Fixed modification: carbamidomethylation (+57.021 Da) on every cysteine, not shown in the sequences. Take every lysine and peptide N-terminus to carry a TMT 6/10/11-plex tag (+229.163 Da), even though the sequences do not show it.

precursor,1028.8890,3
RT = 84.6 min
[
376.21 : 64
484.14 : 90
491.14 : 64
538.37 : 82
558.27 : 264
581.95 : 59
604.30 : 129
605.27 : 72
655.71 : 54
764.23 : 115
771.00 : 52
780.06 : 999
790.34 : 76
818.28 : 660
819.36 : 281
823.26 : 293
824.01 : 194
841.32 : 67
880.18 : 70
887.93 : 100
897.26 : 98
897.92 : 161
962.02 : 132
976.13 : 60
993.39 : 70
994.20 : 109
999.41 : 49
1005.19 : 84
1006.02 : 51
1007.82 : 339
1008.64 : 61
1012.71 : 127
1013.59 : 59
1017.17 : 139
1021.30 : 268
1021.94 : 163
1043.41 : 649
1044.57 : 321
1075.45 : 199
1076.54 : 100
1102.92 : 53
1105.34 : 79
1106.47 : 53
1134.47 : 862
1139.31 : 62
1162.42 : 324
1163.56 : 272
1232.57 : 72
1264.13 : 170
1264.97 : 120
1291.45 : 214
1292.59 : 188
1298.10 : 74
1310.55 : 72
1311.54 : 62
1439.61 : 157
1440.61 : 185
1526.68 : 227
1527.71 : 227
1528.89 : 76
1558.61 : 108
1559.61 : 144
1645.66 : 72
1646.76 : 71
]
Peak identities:
* 376.21 = y1
* 491.14 = y2
* 604.30 = y3
* 790.34 = y5
* 1075.45 = y8
* 538.37 = y8^2
* 1162.42 = y9
* 581.95 = y9^2
* 1291.45 = y10
* 1558.61 = y13
* 780.06 = y13^2
* 1645.66 = y14
* 823.26 = y14^2
* 887.93 = y15^2
* 1021.30 = y18^2
* 1134.47 = y20^2
* 1264.13 = y22^2
* 558.27 = b3
* 818.28 = b5
* 1043.41 = b7
* 1310.55 = b10
* 655.71 = b10^2
* 1439.61 = b11
* 1526.68 = b12
* 764.23 = b12^2
* 841.32 = b14^2
* 897.92 = b15^2
* 962.02 = b16^2
* 1005.19 = b17^2
* 771.00 = y13-H2O^2
* 819.36 = b5+i
* 1044.57 = b7+i
* 1076.54 = y8+i
* 1163.56 = y9+i
* 1527.71 = b12+i
* 1646.76 = y14+i
Best candidate: QSLPYPQPGLESPGIESPTSSVLDK
Probability correct: 99%
Modifications: only the fixed ones
Chemical formula: C132[13C]8H224N30[15N]2O45
Intensity explained: 73%
Bond coverage: 14 of 24
Order not shown by the fragments: Q1-L3, P4-Y5, P6-Q7, P8-L10, P13-G14, P18-S20, S21-V22

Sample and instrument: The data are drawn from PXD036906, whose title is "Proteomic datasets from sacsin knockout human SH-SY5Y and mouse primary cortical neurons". The sample derives from Mus musculus. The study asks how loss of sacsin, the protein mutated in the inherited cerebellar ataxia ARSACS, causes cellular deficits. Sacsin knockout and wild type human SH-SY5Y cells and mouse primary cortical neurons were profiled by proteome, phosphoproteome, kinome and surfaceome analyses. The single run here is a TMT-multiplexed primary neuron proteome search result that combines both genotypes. The protease used was trypsin. Method used for fragmentation: CID. Expect fragment mass errors of up to 0.5 m/z.